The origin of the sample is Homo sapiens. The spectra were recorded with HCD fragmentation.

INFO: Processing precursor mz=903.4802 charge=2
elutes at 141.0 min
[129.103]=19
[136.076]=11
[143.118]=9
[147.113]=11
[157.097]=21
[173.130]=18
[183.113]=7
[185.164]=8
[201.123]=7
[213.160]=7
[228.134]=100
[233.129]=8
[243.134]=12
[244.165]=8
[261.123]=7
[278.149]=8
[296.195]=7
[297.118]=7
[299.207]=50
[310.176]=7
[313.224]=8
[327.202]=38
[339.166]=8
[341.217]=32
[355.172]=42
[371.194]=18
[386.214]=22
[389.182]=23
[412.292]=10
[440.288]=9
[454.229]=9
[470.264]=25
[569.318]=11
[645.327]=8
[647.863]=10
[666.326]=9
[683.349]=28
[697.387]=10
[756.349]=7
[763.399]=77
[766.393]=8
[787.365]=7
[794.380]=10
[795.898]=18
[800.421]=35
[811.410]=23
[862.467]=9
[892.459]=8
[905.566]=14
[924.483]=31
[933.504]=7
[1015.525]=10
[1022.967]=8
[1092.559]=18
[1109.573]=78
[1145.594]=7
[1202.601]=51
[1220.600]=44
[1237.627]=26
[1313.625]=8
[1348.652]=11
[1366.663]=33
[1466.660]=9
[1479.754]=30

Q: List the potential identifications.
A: VGAVLEQGQLQNTLHAQ
Certainty: almost certain, 99%

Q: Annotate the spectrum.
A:
129.10,a2+
157.10,b2+
185.16,internal-VL-CO
213.16,internal-VL
228.13,b3+
243.13,internal-LE
299.21,a4+
327.20,b4+
341.22,internal-GAVL
355.17,y3+
371.19,internal-LEQ
412.29,a5+
440.29,b5+
454.23,y8-NH3++
470.26,internal-VLEQ
666.33,y6-NH3+
683.35,y6+
697.39,b7+
794.38,y7-NH3+
811.41,y7+
924.48,y8+
1109.57,y10+
1220.60,y11-NH3+
1237.63,y11+
1348.65,y12-H2O+
1366.66,y12+
1479.75,y13+